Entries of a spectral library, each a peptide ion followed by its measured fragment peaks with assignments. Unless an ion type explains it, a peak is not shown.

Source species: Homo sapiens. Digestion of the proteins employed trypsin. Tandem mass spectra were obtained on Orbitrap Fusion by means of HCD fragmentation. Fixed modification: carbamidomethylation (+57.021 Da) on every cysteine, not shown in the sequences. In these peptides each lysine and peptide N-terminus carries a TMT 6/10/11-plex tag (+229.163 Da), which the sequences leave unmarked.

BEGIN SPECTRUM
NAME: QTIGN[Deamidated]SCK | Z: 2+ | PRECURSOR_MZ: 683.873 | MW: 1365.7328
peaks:
230.170; 1.000 whole tag
330.232; 0.201 a1
358.228; 0.414 b1
376.276; 0.156 y1
431.281; 0.053 a2
441.267; 0.025 b2-H2O
459.276; 0.272 b2
536.304; 0.082 y2
544.364; 0.075 a3
554.351; 0.047 b3-H2O
572.364; 0.123 b3
623.337; 0.803 y3
629.378; 0.106 b4
674.870; 0.064 precursor-H2O(2+)
675.360; 0.078 precursor-NH3(2+)
721.339; 0.039 y4-NH3
738.362; 0.101 y4
744.407; 0.440 b5
795.387; 0.323 y5
831.441; 0.037 b6
908.468; 0.092 y6
1009.513; 0.251 y7
END SPECTRUM
Match confidence: confident, 99%